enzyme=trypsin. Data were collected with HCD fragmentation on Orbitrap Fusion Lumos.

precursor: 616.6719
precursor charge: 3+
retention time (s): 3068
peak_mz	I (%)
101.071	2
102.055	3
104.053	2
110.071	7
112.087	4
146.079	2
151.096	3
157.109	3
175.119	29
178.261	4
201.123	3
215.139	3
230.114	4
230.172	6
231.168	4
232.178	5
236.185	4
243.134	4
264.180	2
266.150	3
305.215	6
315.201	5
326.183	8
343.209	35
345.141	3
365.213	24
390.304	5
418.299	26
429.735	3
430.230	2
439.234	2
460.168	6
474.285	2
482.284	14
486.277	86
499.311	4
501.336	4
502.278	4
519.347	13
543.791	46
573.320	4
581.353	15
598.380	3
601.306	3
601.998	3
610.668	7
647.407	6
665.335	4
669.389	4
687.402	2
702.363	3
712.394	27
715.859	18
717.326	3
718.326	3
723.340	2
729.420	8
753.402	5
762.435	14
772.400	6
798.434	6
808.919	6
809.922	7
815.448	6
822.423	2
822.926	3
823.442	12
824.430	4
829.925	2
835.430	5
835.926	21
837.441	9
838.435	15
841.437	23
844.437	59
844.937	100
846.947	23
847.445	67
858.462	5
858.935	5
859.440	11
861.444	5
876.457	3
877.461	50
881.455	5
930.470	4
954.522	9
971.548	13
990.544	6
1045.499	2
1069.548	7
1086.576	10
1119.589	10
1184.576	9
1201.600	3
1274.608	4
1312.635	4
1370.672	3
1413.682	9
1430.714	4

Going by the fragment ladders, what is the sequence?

Precursor m/z 616.6719 at 3+ works out to 1846.994 Da neutral mass.

y series, read from the C-terminus, beginning at water plus a proton (19.018):
y1 175.119: +156.101 = R
y3 343.209: +168.090 = possibly A + P
y4 499.311: +156.102 = R
y5 598.380: +99.069 = V
y6 729.420: +131.040 = M
y7 858.462: +129.042 = E
y8 971.548: +113.086 = L/I
y9 1086.576: +115.028 = D
y10 1201.600: +115.024 = D
y12 1430.714: +229.114 = possibly Q + T
Delta (MH+ - last y): 417.29 = L/I with the terminal +304.21

For the b series, read from the N-terminus and start from a proton (1.007):
b1 418.299: +417.292 = L/I with the terminal +304.21
b2 519.347: +101.048 = T
b3 647.407: +128.060 = Q
b4 762.435: +115.028 = D
b5 877.461: +115.026 = D
b6 990.544: +113.083 = L/I
b7 1119.589: +129.045 = E

Sequence with mass gaps: [TMTpro]-LTQDDLEMVR[168.090]R. Each L may be isoleucine.

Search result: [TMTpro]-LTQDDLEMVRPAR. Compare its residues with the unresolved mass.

- PA: calculated 168.090, observed 168.090
Its calculated mass is 1846.990 Da, and the precursor gives 1846.994.

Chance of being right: 99%
Fragment assignments:
ion	m/z
y8²⁺	486.277
b5	877.461
y9²⁺	543.791
y3	343.209
y1	175.119
y6-NH3	712.394
b1	418.299
y6²⁺	365.213
y7-NH3	841.437
y12²⁺	715.859
y5-NH3	581.353
y4-NH3	482.284
b4	762.435
b2	519.347
y8	971.548
b7	1119.589
y9	1086.576
b12²⁺	837.441
y12-NH3	1413.682
y8-NH3	954.522
y10-NH3	1184.576
y3-NH3	326.183
y6	729.420
y9-NH3	1069.548
precursor-H2O³⁺	610.668
b6	990.544
whole tag	305.215
int. TQDD	460.168
b3	647.407
b10²⁺	753.402
a1	390.304
y7	858.462
y11-NH3	1312.635
y4	499.311
int. LE	243.134
int. TQ	230.114
y12	1430.714
y11²⁺	665.335
R-NH3 immonium	112.087
b2-H2O	501.336
int. LE-CO	215.139
y7²⁺	429.735
y10	1201.600
y10²⁺	601.306
y5	598.380
int. TQD	345.141
E immonium	102.055
y1-H2O	157.109
Q immonium	101.071
M immonium	104.053